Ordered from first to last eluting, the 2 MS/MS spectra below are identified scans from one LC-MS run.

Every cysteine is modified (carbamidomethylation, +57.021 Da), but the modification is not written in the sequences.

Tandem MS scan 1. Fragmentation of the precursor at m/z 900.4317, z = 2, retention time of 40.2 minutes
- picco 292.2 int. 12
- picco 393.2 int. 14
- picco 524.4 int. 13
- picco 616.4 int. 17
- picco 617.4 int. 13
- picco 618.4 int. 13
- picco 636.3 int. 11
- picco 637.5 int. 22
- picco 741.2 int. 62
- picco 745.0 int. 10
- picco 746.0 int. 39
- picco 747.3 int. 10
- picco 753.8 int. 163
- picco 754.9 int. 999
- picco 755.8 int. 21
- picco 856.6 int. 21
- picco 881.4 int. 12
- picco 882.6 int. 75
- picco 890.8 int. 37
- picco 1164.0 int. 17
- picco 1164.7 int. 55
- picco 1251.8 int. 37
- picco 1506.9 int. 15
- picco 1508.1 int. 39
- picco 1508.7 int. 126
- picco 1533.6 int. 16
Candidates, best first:
  YQPCSPSTQEELINK[Label:13C(6)] 90%
Peaks accounted for: y13^2+ at 754.9 | y13 at 1508.7 | y10 at 1164.7 | y13-H2O^2+ at 746.0 | y11 at 1251.8 | b5-H2O at 618.4 | b2 at 292.2 | b5 at 636.3

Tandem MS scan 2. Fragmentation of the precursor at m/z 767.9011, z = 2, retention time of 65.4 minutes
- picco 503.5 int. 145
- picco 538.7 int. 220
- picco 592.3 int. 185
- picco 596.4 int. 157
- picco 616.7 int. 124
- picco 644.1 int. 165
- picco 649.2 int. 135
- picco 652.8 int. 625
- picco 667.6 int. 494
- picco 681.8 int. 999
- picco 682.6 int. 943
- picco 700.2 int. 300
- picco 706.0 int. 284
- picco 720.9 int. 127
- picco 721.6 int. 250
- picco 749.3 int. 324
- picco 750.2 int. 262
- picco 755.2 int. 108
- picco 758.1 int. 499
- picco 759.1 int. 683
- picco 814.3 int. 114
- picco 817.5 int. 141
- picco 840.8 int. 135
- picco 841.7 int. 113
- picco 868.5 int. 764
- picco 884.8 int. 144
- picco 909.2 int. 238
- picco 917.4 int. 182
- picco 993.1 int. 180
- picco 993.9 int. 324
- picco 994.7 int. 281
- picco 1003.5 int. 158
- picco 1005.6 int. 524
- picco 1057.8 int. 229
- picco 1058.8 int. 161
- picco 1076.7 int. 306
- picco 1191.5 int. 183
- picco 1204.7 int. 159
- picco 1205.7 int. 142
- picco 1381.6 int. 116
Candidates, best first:
  TELDAHFENLLAR[Label:13C(6)] 99%
Peaks accounted for: y7 at 868.5 | parent-H2O^2+ at 759.1 | y11^2+ at 652.8 | y8 at 1005.6 | b6 at 667.6 | y9 at 1076.7 | y6 at 721.6 | y5 at 592.3 | y10 at 1191.5 | y11-H2O^2+ at 644.1 | y10^2+ at 596.4 | y8^2+ at 503.5 | b6-H2O at 649.2 | b7 at 814.3

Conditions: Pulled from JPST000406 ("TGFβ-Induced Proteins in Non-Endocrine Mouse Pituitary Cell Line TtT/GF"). The specimen is from Mus musculus. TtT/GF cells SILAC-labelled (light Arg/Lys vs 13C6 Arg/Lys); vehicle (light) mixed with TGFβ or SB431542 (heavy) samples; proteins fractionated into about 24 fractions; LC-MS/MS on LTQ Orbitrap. Sample conditions: strain: TtT/GF; material: cultured cells; silac mix: vehicle (light) and SB431542 TGFβ receptor I inhibitor (heavy); fraction: fraction 4. The digest was prepared with trypsin. Which instrument? LTQ Orbitrap. Fragment masses are of low resolution, good to about 0.5 m/z.